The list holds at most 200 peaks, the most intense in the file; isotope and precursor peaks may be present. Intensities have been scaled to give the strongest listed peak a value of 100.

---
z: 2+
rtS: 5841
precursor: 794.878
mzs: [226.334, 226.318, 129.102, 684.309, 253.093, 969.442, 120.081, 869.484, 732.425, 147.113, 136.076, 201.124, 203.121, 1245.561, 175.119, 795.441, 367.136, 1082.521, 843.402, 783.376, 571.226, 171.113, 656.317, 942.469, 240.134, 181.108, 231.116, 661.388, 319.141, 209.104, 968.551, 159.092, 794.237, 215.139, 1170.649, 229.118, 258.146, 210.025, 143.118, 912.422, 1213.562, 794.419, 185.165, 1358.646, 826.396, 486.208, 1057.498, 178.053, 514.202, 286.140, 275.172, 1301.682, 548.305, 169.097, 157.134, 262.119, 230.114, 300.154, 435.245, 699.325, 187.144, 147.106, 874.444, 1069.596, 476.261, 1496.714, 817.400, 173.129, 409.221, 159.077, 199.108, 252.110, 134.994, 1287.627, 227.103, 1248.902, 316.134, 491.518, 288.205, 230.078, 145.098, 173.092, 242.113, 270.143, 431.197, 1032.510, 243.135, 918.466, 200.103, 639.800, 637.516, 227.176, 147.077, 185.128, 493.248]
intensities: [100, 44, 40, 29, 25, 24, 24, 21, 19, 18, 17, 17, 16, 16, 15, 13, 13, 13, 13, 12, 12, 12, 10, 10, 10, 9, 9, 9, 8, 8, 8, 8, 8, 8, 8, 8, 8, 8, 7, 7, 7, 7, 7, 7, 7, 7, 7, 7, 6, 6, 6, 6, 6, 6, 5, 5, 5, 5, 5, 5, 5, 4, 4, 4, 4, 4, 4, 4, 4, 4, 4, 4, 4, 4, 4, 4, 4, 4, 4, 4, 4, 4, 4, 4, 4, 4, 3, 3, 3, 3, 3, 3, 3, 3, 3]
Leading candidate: MVIGMDVAASEFYR
Confidence: 0.99
Formula: C70H109N17O21S2
Matched intensity: 15%
Bonds covered: 7 of 13
Protein match: Gamma-enolase (Eno2, P07323)
Species: Rattus norvegicus
Order taken from the database: M1-V2, G4-M5, A9-Y13
Fragment matches: 120.081 Imm-F | 136.076 Imm-Y | 203.121 a2 | 1245.561 y11 | 175.119 y1 | 843.402 y7 | 942.469 y8 | 231.116 b2 | 1358.646 y12 | 1057.498 y9 | 817.400 b8

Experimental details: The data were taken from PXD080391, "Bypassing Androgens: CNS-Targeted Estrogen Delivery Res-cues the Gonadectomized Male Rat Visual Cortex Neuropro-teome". The sample was taken from Rattus norvegicus. Conditions of this sample: strain: Brown Norway; material: visual cortex; treatment: orchiectomy. The digest was prepared with trypsin. Acquired on Orbitrap Exploris 480.